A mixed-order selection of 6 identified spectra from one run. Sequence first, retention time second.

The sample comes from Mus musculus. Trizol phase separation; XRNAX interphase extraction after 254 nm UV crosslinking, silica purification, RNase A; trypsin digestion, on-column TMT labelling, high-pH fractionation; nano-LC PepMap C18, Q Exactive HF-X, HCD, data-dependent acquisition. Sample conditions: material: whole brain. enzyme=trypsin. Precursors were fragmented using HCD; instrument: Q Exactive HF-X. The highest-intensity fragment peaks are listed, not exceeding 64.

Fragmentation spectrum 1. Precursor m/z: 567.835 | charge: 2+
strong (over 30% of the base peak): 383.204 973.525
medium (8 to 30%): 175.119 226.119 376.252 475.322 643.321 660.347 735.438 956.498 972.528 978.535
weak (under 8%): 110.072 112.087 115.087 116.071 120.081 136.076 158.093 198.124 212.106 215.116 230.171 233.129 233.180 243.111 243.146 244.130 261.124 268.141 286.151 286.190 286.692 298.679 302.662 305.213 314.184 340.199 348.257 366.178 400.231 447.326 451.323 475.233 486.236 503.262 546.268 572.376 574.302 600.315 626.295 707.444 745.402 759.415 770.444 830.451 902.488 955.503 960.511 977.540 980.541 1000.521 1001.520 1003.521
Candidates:
  [TMTpro]-AVPYPQR	0.99
Annotated peaks:
imm(R-17)	112.087
imm(Y)	136.076
y1-17	158.093
y1	175.119
y2-17	286.151
intact tag	305.213
a1	348.257
b1	376.252
y3-17	383.204
y3	400.231
a2	447.326
b2	475.322
PYPQ internal	486.236
y4-17	546.268
b3	572.376
y5-17	643.321
y5	660.347
a4	707.444
b4	735.438
y6	759.415
Retention time: 35.2 min

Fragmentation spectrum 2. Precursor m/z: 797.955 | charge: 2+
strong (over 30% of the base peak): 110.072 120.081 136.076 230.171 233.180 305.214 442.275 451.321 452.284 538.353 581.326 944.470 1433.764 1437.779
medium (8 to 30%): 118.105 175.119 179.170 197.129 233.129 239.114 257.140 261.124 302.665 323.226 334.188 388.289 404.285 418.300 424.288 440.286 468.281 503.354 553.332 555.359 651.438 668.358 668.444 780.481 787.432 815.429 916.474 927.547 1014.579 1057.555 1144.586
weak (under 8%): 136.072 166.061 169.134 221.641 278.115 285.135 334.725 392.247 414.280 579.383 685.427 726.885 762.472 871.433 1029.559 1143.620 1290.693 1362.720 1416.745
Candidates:
  [TMTpro]-FESFEISK[TMTpro]	0.99
Annotated peaks:
imm(F)	120.081
intact tag	305.214
a1	424.288
y1	451.321
b1	452.284
y2	538.353
a2	553.332
b2	581.326
y3	651.438
b3	668.358
y4-18	762.472
y4	780.481
a4	787.432
b4	815.429
a5	916.474
y5	927.547
b5	944.470
y6	1014.579
a6	1029.559
b6	1057.555
y7	1143.620
b7	1144.586
Retention time: 60.3 min

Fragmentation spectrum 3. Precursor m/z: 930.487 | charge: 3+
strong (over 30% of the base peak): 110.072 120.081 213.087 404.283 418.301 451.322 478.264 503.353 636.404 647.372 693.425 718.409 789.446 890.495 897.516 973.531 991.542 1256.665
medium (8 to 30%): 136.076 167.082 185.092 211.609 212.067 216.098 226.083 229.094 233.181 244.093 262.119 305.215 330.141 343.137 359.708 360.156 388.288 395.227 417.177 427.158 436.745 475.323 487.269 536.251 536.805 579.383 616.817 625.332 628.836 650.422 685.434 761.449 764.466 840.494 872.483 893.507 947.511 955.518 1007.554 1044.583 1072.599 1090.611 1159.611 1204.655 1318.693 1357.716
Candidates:
  [TMTpro]-IGGDAATTVNNNTPDFGFGGQK[TMTpro]	0.99
Annotated peaks:
imm(F)	120.081
PD-28 internal	185.092
PD internal	213.087
NT internal	216.098
NN internal	229.094
GDA internal	244.093
GFG internal	262.119
intact tag	305.215
NNT internal	330.141
NNN internal	343.137
PDF internal	360.156
PDFG internal	417.177
b1	418.301
y1	451.322
b2	475.323
y2	579.383
y9^2+	628.836
y3	636.404
b4	647.372
y4	693.425
b5	718.409
a6	761.449
b6	789.446
y5	840.494
b7-18	872.483
b7	890.495
y6	897.516
b8-18	973.531
b8	991.542
y7	1044.583
b9-18	1072.599
b9	1090.611
y8	1159.611
b10	1204.655
y9	1256.665
b11	1318.693
y10	1357.716
Retention time: 60.6 min

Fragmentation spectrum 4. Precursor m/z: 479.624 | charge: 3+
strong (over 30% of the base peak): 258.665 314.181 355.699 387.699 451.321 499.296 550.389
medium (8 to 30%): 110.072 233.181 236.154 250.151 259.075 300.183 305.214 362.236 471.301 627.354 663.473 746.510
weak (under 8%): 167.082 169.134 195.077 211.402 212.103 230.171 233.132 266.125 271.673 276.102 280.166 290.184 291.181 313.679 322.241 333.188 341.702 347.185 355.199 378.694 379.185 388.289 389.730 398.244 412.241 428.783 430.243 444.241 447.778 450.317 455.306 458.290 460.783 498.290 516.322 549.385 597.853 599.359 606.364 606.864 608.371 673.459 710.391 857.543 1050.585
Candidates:
  [TMTpro]-GHQM[Oxidation]LVK[TMTpro]	0.99
Annotated peaks:
imm(H)	110.072
b2^2+	250.151
HQ internal	266.125
QM[Oxidation] internal	276.102
intact tag	305.214
b3^2+	314.181
b1	362.236
b4-18^2+	378.694
b4-17^2+	379.185
b4^2+	387.699
b5^2+	444.241
y1	451.321
precursor-64^3+	458.290
a2	471.301
b2	499.296
y2	550.389
a3	599.359
b3	627.354
y3	663.473
b4-64	710.391
y4-64	746.510
Retention time: 29.2 min

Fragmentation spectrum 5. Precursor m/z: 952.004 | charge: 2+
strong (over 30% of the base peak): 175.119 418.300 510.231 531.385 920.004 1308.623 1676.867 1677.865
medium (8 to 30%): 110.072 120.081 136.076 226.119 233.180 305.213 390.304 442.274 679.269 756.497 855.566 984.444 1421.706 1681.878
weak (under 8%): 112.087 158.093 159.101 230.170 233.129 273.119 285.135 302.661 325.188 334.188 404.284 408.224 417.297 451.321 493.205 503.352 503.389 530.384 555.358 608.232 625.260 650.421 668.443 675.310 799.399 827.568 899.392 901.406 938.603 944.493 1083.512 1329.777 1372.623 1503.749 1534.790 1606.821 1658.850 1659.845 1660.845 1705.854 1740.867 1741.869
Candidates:
  [TMTpro]-LLPQVM[Oxidation]YLDGYDR	0.99
Annotated peaks:
imm(R-17)	112.087
imm(Y)	136.076
y1-17	158.093
y1	175.119
PQ internal	226.119
y2-17	273.119
intact tag	305.213
PQV internal	325.188
a1	390.304
b1	418.300
y4-17	493.205
a2	503.389
y4	510.231
b2	531.385
y5-17	608.232
y5	625.260
b4	756.497
a5	827.568
b5	855.566
y7	901.406
precursor-64^2+	920.004
b6-64	938.603
y8-64	984.444
y9-64	1083.512
y11-64	1308.623
b9-64	1329.777
y11	1372.623
y12-64	1421.706
Retention time: 69.3 min

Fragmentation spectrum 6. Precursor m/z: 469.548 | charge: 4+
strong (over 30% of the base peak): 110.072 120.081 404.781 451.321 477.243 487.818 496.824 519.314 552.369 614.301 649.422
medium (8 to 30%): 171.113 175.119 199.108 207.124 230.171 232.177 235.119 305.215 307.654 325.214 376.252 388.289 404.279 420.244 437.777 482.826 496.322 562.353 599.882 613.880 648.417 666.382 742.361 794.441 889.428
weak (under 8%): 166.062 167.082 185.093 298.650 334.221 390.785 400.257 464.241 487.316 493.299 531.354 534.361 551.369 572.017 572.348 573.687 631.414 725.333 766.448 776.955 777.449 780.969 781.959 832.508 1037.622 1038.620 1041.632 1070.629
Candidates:
  [TMTpro]-AK[TMTpro]PSPHPTK[TMTpro]	0.99
Annotated peaks:
imm(H)	110.072
PS-18 internal	167.082
PT-28 internal	171.113
PS internal	185.093
PT internal	199.108
PH-28 internal	207.124
PH internal	235.119
intact tag	305.215
y3^2+	325.214
b1	376.252
b2^2+	404.781
y1	451.321
b4-18^2+	487.818
b4^2+	496.824
y2-18	534.361
y2	552.369
b6^2+	613.880
y3-18	631.414
y3	649.422
Probable co-eluting peptide: [TMTpro]-DVFQHSQSR (3+), giving y1 175.119, y4 477.243, b2 519.314, y5 614.301, b3 666.382, y6 742.361, b4 794.441, y7 889.428
Retention time: 28.0 min